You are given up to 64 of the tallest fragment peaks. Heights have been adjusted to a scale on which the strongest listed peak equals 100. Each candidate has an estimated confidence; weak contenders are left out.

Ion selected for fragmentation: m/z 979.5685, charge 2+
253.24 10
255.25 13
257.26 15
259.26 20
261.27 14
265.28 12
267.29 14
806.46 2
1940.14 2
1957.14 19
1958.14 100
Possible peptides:
1. [TMTpro]-SEAQK[TMTpro]PEEK[TMTpro], 0.60
2. another sequence or form, 0.40
Observed mass: 1957.122 Da
Explained peaks: 806.46 = y4, 1958.14 = precursor

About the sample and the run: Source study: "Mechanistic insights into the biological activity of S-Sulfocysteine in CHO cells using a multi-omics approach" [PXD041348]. This one is from Cricetulus griseus. Sample conditions: run type: fraction series; strain: CHO-K1 GS; material: cells; extract: tryptic peptides, high pH reversed-phase fraction; fraction: fraction 2. Proteins were proteolysed with trypsin. Acquired on timsTOF Pro.